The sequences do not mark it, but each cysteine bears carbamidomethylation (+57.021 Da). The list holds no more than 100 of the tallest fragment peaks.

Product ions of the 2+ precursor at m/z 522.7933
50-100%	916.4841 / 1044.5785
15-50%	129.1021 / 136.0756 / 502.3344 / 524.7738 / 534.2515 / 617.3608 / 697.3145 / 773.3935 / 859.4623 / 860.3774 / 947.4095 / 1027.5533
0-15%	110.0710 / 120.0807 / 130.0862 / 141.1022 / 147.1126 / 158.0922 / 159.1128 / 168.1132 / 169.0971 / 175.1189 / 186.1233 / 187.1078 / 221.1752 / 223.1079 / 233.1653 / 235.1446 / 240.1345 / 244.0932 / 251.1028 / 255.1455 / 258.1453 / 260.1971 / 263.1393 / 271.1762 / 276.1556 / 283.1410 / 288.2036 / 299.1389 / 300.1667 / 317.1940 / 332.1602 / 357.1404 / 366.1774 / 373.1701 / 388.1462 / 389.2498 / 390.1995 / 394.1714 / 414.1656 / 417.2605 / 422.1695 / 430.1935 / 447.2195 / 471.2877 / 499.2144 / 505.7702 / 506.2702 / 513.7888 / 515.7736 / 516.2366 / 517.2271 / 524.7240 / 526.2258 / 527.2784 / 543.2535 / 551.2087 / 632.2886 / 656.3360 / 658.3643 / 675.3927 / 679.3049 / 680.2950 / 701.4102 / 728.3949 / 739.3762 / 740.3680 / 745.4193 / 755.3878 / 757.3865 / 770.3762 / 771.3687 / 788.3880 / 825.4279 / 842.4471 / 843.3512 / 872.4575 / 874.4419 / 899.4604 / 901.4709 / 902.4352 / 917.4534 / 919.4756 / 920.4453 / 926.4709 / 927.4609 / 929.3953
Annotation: prec = 1044.5785 | y8 = 916.4841 | y4 = 502.3344 | y7 = 859.4623 | y5 = 617.3608 | y6 = 745.4193 | y1 = 175.1189 | y8-17 = 899.4604 | y3 = 389.2498 | y6-17 = 728.3949 | b5 = 543.2535 | b7 = 757.3865 | y2 = 288.2036 | prec-18(2+) = 513.7888 | b2 = 186.1233 | b3-17 = 283.1410 | b2-17 = 169.0971 | y2-17 = 271.1762 | b5-17 = 526.2258 | y1-17 = 158.0922 | b3 = 300.1667 | b7-18 = 739.3762 | b2-18 = 168.1132 | b6 = 656.3360
Putative IDs:
- KGNQDLTIR | 99%
Calculated mass: 1043.5724 Da
Mass error: -0.3 ppm
Bond coverage: 8 of 8
Neutral mass: 1043.572 Da

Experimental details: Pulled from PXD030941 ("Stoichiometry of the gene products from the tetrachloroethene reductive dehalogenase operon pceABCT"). The sample was digested using trypsin. Instrument of acquisition: Orbitrap Exploris 480.